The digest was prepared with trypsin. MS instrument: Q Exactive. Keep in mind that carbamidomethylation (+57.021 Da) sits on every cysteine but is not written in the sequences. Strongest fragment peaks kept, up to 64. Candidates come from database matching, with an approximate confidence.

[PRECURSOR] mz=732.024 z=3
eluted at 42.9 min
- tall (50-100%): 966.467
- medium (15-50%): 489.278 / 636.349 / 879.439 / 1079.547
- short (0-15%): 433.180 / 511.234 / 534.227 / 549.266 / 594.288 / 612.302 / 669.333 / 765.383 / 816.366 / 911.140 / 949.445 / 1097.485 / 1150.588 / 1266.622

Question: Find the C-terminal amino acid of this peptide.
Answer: Arginine [R].

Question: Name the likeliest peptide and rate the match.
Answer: {"QGDPLTGM[Oxidation]LDALSNEFSVQR": 0.99}

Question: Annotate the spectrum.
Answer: y8+ 966.47, y9+ 1079.55, y5+ 636.35, y7+ 879.44, y4+ 489.28, y10+ 1150.59, b11-H2O+ 1097.49, y8-NH3+ 949.45, b8+ 816.37, b7+ 669.33, y6+ 765.38, b6+ 612.30, b6-H2O+ 594.29

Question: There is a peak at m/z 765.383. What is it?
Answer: The peak at m/z 765.383 is assigned to y6+, which represents the last 6 residues (EFSVQR), charge 1+.